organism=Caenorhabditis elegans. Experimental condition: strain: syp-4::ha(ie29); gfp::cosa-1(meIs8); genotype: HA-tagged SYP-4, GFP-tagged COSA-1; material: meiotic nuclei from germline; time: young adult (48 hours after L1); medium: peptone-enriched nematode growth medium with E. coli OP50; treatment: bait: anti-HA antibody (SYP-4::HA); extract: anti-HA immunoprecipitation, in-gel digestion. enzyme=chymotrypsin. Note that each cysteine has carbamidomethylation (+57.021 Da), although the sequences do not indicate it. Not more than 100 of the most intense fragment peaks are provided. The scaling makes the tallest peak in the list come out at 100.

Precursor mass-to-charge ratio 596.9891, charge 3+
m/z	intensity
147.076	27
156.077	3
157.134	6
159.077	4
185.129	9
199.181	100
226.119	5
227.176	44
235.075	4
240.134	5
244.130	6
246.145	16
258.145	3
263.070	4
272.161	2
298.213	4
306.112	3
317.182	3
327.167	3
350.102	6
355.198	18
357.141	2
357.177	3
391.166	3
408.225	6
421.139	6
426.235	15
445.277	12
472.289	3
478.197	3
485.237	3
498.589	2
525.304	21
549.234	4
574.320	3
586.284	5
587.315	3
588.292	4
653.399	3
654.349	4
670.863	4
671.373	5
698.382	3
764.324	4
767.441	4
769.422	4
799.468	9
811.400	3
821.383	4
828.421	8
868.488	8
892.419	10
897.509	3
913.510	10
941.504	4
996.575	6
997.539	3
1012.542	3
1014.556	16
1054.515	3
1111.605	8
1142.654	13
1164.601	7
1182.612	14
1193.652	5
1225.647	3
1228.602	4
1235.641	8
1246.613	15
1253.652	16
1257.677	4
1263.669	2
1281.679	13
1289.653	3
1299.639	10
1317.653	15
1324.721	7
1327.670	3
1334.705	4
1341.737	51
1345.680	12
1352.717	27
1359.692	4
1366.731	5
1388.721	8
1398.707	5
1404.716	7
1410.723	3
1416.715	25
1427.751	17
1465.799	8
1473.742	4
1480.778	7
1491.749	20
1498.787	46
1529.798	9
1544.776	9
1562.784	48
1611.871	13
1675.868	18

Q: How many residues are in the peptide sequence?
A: The peptide has 16 residues.

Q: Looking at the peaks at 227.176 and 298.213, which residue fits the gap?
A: Gap 71.037: alanine (A), residue mass 71.037.

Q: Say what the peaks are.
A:
147.076 y1+
199.181 a2+
227.176 b2+
246.145 y2+
272.161 int. LAS
298.213 b3+
306.112 int. ASM(+15.99)
317.182 y3+
350.102 int. SM(+15.99)D
355.198 int. KPE
391.166 int. M(+15.99)DK
421.139 int. ASM(+15.99)D
426.235 int. PEKA
445.277 y4+
472.289 int. KTNK
478.197 int. SM(+15.99)DK
525.304 int. PEKAV
574.320 y5+
654.349 y6-NH3+
671.373 y6+
799.468 y7+
913.510 y8+
997.539 y9-NH3+
1014.556 y9+
1142.654 y10+
1257.677 y11+
1404.716 y12+
1427.751 y13-CH4SO+
1473.742 y13-H2O+
1491.749 y13+
1498.787 y14-CH4SO+
1544.776 y14-H2O+
1562.784 y14+
1611.871 y15-CH4SO+
1675.868 y15+

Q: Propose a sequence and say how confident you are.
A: ILASM(+15.99)DKTNKPEKAVQ (prob. 0.99)